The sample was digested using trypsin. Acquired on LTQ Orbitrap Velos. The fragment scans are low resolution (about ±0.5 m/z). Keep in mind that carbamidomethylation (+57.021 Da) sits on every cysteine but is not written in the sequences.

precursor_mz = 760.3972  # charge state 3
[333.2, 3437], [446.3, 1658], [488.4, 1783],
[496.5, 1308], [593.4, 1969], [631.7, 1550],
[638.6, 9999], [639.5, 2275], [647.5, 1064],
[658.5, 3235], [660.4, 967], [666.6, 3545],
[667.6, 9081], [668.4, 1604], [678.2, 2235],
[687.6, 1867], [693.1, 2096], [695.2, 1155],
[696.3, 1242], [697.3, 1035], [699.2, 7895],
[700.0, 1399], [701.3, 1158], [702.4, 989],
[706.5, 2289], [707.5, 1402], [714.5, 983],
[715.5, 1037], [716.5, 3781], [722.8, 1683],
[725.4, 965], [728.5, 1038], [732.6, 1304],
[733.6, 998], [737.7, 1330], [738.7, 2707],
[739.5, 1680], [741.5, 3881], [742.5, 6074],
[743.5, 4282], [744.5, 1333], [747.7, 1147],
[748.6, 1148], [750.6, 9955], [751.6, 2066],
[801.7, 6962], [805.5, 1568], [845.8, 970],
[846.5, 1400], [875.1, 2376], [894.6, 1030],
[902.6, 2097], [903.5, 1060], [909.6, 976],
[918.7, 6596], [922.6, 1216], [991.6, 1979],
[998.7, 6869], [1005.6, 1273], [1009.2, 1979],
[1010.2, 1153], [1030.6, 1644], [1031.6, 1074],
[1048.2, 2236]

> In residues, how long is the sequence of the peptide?
It has 21 residues.

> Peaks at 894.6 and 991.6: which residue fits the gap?
Measured gap 97.0 versus residue mass 97.1: a match to proline (P).

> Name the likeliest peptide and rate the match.
LAVCSM(ox)PLEASLPSHSVIVPR (very high)

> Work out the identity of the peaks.
678.2 -> b6; 696.3 -> y13++; 699.2 -> y19+++; 801.7 -> y15++; 805.5 -> b15++; 875.1 -> y16++; 894.6 -> y8; 918.7 -> y17++; 991.6 -> y9; 998.7 -> y18++; 1048.2 -> y19++

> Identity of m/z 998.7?
At m/z 998.7 the ion is y18++, which denotes the last 18 residues (CSMPLEASLPSHSVIVPR), charge 2+.